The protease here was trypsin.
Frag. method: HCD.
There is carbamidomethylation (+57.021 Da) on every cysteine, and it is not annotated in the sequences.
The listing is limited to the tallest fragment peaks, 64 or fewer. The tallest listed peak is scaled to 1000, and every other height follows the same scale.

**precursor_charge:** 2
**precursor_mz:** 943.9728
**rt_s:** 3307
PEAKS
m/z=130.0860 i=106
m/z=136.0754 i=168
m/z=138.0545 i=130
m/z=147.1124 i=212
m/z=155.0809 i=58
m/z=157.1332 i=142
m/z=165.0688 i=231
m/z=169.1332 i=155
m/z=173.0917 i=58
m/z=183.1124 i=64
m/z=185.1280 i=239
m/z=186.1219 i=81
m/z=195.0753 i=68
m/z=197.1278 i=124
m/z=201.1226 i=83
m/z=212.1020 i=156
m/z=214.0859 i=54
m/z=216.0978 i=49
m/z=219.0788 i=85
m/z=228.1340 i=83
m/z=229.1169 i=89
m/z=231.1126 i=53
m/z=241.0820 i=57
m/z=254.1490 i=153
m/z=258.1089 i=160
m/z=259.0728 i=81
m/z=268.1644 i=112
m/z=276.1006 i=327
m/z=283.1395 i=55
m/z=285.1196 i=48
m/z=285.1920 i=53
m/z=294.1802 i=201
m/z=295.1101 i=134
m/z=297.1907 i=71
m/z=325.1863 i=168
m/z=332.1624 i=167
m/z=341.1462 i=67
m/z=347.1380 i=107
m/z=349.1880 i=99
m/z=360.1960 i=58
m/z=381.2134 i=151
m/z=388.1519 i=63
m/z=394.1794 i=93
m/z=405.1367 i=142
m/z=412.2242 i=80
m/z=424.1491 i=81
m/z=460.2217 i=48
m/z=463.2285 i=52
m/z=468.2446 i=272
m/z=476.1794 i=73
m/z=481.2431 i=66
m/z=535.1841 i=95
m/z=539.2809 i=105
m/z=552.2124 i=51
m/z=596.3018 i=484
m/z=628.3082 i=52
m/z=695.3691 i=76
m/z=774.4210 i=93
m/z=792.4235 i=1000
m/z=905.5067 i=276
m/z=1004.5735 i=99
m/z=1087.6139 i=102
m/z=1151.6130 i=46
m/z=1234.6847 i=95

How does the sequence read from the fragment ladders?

A neutral mass of 1885.931 Da follows from the precursor at m/z 943.9728 with charge 2+.

From a start of water plus a proton (19.018), the y ions read from the C-terminal end:
y1 147.1124: +128.0946 = K
y2 294.1802: +147.0678 = F
y3 381.2134: +87.0332 = S
y4 468.2446: +87.0312 = S
y5 539.2809: +71.0363 = A
y6 596.3018: +57.0209 = G
y7 695.3691: +99.0673 = V
y8 792.4235: +97.0544 = P
y9 905.5067: +113.0832 = L/I
y10 1004.5735: +99.0668 = V
y11 1151.6130: +147.0395 = M(+15.99)
Delta (MH+ - last y): 735.33 = an unread stretch

Series: b; read from: N-terminus; start: a proton (1.007):
b2 185.1280: +184.1207 = a gap that could be A + L/I
b3 332.1624: +147.0344 = M(+15.99)
b4 460.2217: +128.0593 = Q

From b 460.2217, y 1151.6130 and the neutral mass: 276.11 = a gap that could be E + F

That gives [184.1207]M[+15.9949]Q[276.11]M[+15.9949]VLPVGASSFK; these steps do not settle the rest. I and L are not distinguished.

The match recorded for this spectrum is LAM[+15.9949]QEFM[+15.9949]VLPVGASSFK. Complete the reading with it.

- LA: calculated 184.121, observed 184.1207
- EF: calculated 276.111, observed 276.11
Calculated mass 1885.932 Da; observed 1885.931 Da.

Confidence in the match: 99%
Fragment ions:
147.1124: y1
294.1802: y2
381.2134: y3
468.2446: y4
539.2809: y5
596.3018: y6
695.3691: y7
792.4235: y8
905.5067: y9
1004.5735: y10
1151.6130: y11
185.1280: b2
332.1624: b3
460.2217: b4
130.0860: y1-17
1087.6139: y11-64
1234.6847: y12-64
268.1644: b3-64
157.1332: a2
169.1332: internal-PV-28
197.1278: internal-PV
216.0978: internal-GAS
219.0788: internal-AM[+15.9949]
228.1340: internal-VGA
254.1490: internal-PVG
258.1089: internal-QE
276.1006: internal-M[+15.9949]Q
295.1101: internal-FM[+15.9949]
325.1863: internal-PVGA
347.1380: internal-AM[+15.9949]Q
360.1960: internal-M[+15.9949]VL
394.1794: internal-FM[+15.9949]V
424.1491: internal-EFM[+15.9949]
476.1794: internal-AM[+15.9949]QE
552.2124: internal-M[+15.9949]QEF